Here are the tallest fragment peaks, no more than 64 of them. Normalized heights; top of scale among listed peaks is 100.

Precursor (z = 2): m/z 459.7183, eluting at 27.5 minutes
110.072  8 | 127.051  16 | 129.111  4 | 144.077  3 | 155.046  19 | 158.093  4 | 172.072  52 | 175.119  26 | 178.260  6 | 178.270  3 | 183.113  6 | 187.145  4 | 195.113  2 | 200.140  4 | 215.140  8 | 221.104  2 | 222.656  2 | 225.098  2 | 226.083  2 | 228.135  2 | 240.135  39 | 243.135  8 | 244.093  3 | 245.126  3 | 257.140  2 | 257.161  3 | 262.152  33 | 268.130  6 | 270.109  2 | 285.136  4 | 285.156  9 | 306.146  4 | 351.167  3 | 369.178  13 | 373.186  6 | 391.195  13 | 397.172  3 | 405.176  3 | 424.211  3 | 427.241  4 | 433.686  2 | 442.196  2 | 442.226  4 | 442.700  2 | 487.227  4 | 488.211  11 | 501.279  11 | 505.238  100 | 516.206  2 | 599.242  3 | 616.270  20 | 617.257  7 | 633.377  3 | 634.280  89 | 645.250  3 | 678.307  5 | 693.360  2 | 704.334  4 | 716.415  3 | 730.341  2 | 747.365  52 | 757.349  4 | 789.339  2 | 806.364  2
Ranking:
#1 GNLENESR | near certain, 99%
PTMs: none
Chemical formula: C35H59N13O16
Theoretical neutral mass: 917.4203 Da
Intensity explained: 72%
Bond coverage: 6 of 7
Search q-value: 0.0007
Residues whose order the peaks leave open: G1-N2
Peaks accounted for:
a2	144.077
b2-NH3	155.046
y1-NH3	158.093
b2	172.072
y1	175.119
internal NL-CO	200.140
internal LE-CO	215.140
internal EN-H2O	226.083
internal NL	228.135
internal LE	243.135
internal EN	244.093
y2-NH3	245.126
a3	257.161
y2	262.152
b3-NH3	268.130
b3	285.156
y3-H2O	373.186
y3	391.195
b4-NH3	397.172
y4-H2O	487.227
y4-NH3	488.211
y4	505.238
y5-H2O	616.270
y5-NH3	617.257
y5	634.280
y6-NH3	730.341
y6	747.365

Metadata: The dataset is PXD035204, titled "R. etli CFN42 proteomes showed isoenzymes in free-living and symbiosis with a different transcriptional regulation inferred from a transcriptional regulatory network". Sample source (organism): Rhizobium etli CFN 42. Comparative proteomics of Rhizobium etli CFN42 grown free-living for 6 h in ammonium-succinate minimal medium versus bacteroids isolated from Phaseolus vulgaris nodules at 18 days post-inoculation. Protein profiles were used to identify condition-specific isoenzymes and to infer transcriptional regulatory networks for each state. Sample details: strain: CFN42; material: free-living cells; setting: free-living culture; time: 6 h growth; medium: minimal medium with ammonium chloride and succinate. The proteins were cleaved with trypsin. Spectra were recorded on LTQ using HCD fragmentation.